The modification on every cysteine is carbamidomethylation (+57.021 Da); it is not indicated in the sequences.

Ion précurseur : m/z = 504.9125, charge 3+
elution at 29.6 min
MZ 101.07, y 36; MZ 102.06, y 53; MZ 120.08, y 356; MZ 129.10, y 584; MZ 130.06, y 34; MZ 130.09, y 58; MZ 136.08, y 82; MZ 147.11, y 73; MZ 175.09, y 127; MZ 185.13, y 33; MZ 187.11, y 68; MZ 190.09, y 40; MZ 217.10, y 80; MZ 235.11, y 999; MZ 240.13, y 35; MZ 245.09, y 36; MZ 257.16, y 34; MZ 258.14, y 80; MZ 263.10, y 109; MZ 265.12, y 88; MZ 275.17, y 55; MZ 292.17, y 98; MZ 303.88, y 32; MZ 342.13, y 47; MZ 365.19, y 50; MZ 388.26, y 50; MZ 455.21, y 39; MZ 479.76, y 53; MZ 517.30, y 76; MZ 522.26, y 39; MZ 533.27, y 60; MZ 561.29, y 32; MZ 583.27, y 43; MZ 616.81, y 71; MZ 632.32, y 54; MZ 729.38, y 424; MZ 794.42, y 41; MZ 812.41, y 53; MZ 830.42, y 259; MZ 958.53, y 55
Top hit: DFEYKTPDELQK (prob. 99%)
Mods: none | Chemical formula: C68H101N15O24 | Share of listed intensity explained: 85% | Cleavages seen: 10 of 11 | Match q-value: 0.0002 | Observed mass: 1511.716 Da | Order not shown by the fragments: D1-F2
Peak labels:
147.11 → y1
275.17 → y2
388.26 → y3
517.30 → y4
632.32 → y5
729.38 → y6
365.19 → y6²⁺
830.42 → y7
479.76 → y8²⁺
561.29 → y9²⁺
263.10 → b2
129.10 → y1-H2O
130.09 → y1-NH3
257.16 → y2-H2O
258.14 → y2-NH3
812.41 → y7-H2O
616.81 → y10-H2O²⁺
245.09 → b2-H2O
235.11 → a2
292.17 → internal-YK
342.13 → internal-PDE
455.21 → internal-PDEL
522.26 → internal-EYKT
583.27 → internal-PDELQ
101.07 → immonium Q
102.06 → immonium E
120.08 → immonium F
136.08 → immonium Y

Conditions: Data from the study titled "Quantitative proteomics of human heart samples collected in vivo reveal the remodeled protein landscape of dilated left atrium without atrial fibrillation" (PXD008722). This sample is of Homo sapiens origin. The sample: material: right atrium biopsy; clinical group: mitral valve regurgitation; fraction: 8. The enzyme used for digestion was trypsin. Data were collected with HCD fragmentation on Q Exactive.